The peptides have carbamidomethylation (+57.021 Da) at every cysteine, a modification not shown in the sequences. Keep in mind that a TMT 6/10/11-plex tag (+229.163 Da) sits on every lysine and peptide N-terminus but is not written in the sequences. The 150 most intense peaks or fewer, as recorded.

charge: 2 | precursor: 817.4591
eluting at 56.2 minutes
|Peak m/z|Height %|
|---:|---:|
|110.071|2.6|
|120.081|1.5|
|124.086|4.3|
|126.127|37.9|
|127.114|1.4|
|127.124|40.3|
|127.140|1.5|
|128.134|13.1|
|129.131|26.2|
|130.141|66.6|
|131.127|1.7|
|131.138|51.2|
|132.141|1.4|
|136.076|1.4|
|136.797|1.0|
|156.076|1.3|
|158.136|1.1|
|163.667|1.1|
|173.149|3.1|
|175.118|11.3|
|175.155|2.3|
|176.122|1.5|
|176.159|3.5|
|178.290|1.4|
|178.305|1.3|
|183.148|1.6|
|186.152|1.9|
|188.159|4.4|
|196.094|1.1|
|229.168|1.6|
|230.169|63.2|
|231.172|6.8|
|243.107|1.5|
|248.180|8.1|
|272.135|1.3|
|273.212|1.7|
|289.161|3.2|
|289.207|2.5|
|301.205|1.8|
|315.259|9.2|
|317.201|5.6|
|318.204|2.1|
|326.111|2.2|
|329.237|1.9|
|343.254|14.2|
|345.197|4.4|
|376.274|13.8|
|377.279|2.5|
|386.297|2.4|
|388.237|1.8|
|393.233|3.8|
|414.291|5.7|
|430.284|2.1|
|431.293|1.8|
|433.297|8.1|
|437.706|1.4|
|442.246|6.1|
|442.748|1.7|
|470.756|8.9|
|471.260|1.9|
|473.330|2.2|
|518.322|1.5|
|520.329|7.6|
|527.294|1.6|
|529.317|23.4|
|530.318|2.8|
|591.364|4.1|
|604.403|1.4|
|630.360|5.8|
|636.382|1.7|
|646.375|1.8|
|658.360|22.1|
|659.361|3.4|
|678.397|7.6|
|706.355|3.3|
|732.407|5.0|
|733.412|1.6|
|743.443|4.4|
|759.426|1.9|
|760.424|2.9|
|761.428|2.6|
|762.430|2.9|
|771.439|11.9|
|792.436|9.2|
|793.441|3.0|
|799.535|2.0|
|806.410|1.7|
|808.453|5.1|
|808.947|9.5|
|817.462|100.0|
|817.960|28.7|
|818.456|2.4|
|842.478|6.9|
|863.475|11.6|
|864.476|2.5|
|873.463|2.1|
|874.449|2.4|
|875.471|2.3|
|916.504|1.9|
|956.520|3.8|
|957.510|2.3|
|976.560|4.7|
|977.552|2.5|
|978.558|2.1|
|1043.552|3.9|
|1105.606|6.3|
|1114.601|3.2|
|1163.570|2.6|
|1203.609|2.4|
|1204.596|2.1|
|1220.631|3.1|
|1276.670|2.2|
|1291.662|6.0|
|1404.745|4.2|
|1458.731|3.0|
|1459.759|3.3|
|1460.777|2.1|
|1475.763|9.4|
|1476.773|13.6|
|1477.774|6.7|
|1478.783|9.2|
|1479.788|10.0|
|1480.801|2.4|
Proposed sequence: LADEIANSASGK
Match confidence: firm, 99%
Elemental formula: C64[13C]8H122N16[15N]2O24
Precursor mass error: -3.2 ppm
Measured neutral mass: 1632.904 Da
Termini: one end was not made by the enzyme
Order taken from the database: none
Peak assignments:
- y1, 376.27
- y2, 433.30
- y3, 520.33
- y4, 591.36
- y5, 678.40
- y6, 792.44
- y7, 863.48
- y8, 976.56
- y9, 1105.61
- y10, 1220.63
- y11, 1291.66
- b1, 343.25
- b2, 414.29
- b3, 529.32
- b4, 658.36
- b5, 771.44
- b6, 842.48
- b7, 956.52
- b8, 1043.55
- b9, 1114.60
- y10-NH3, 1203.61
- a1, 315.26
- a2, 386.30
- a4, 630.36
- parent-H2O^2, 808.45
- parent-NH3^2, 808.95
- parent^2, 817.46
- intact tag, 230.17
- tag reporter, 126.13
- tag reporter, 127.12
- tag reporter, 127.14
- tag reporter, 128.13
- tag reporter, 129.13
- tag reporter, 130.14
- tag reporter, 131.14
- tag reporter 13C, 132.14
- intact tag 13C, 231.17
- y1 13C, 377.28
- b3 13C, 530.32
- b4 13C, 659.36
- y6 13C, 793.44
- parent^2 13C, 817.96
- parent^2 13C2, 818.46
- y7 13C, 864.48

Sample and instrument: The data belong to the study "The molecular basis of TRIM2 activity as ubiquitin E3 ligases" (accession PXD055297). The study covers Homo sapiens and Mus musculus. Sample conditions: method: TMT isobaric labelling, high pH reversed-phase fractionation, nanoLC-MS/MS DDA; fraction: fraction 11. The protease here was trypsin. Method used for fragmentation: HCD.